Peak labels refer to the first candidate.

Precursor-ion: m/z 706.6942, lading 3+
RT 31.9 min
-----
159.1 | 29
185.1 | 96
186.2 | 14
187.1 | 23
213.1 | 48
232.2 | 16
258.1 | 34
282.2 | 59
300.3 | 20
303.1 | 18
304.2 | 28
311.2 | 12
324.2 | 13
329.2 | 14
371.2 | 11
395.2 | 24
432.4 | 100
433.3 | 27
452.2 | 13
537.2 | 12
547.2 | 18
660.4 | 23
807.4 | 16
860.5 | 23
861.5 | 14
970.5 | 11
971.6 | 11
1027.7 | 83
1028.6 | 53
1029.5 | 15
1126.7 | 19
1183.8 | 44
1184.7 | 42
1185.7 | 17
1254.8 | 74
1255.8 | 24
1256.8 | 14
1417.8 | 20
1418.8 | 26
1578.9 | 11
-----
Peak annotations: 304.2 is y2 +RE, 432.4 is y3 +K, 547.2 is y4 +D, 660.4 is y5 +L, 807.4 is y6 +F, 970.5 is y7 +Y, 1027.7 is y8 +G, 1126.7 is y9 +V, 1183.8 is y10 +G, 1254.8 is y11 +A, 1417.8 is y12 +Y, 860.5 is y15++ +AAC[Carbamidomethyl], 213.1 is b2 +VL, 300.3 is b3 +S, 282.2 is b3-H2O, 185.1 is a2, 433.3 is y3 isotope, 1028.6 is y8 isotope, 1255.8 is y11 isotope
Likeliest peptide: VLSVAAC[Carbamidomethyl]YAGVGYFLDKRE - 99%
PTMs: carbamidomethylation on C7
Chemical formula: C96H148N24O28S
Calculated monoisotopic mass: 2117.0616 Da
Matched intensity: 67%
Taxon: Chlamydomonas reinhardtii
Neutral mass: 2117.061 Da
Residues whose order the peaks leave open: V1-L2, A5-C7, R18-E19

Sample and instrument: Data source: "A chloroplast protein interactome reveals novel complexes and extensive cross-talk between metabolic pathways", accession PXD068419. Sample source (organism): Chlamydomonas reinhardtii. Affinity purification-mass spectrometry of Venus-3xFLAG-tagged chloroplast proteins in Chlamydomonas reinhardtii was used to map chloroplast protein-protein interactions. Each tagged bait line was purified twice from independently grown cultures, and co-purifying proteins were identified by LC-MS/MS. Experimental condition: material: cells; genotype: expressing Venus-3xFLAG-tagged chloroplast protein; treatment: anti-FLAG affinity purification; medium: TP medium, air bubbling, 150 umol photons m-2 s-1 light; extract: FLAG pull-down eluate, in-gel tryptic digest. Proteins were cut into peptides with trypsin. Acquisition was done on Orbitrap Fusion Lumos. Fragment tolerance: 0.5 m/z.